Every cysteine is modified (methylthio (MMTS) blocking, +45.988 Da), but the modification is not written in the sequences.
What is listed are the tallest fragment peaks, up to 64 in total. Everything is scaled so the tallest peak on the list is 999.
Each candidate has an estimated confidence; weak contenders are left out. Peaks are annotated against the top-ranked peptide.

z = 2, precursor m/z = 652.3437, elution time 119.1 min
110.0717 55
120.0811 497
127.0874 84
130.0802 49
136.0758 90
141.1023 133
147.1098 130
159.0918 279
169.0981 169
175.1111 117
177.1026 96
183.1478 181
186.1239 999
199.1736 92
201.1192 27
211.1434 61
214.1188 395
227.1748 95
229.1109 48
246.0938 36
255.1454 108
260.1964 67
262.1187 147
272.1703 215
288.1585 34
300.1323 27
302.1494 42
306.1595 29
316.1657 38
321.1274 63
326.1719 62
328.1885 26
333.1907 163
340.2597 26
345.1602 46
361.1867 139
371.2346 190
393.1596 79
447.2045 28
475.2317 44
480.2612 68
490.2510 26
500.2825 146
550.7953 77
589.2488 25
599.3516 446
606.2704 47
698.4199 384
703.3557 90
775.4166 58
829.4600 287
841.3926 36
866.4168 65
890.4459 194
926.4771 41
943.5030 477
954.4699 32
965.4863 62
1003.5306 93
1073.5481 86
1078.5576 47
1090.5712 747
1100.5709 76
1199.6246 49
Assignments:
272.17,y(2)
500.28,y(4)
599.35,y(5)
698.42,y(6)
829.46,y(7)
943.50,y(8)
1090.57,y(9)
214.12,b(2)
361.19,b(3)
475.23,b(4)
606.27,b(5)
255.15,y(2)-NH3
926.48,y(8)-NH3
1073.55,y(9)-NH3
589.25,b(5)-NH3
186.12,a(2)
333.19,a(3)
262.12,internal-FN
326.17,internal-EVP
328.19,internal-VVE
345.16,internal-NMV
393.16,internal-FNM
120.08,Imm-F
Match: NVFNMVVEVPR (99%)
Modifications: none
Chemical formula: C58H94N16O16S
Calculated mass: 1302.6754 Da
Mass error: -2.0 ppm
Protein's organism: Gallus gallus
Neutral mass: 1302.673 Da
Likely co-fragmented peptide: GFPLDATLDDIK/2 at m/z 652.84, with y(2) 260.20, b(3) 302.15, y(4) 490.25, y(7) 775.42, y(8) 890.45, y(9) 1003.53

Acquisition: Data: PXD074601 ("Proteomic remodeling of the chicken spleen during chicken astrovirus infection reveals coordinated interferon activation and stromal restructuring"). Sample from Gallus gallus. Sample conditions: strain: specific-pathogen-free White Leghorn; material: spleen; time: 4 days post-infection. Digestion: trypsin. Instrument: Q Exactive.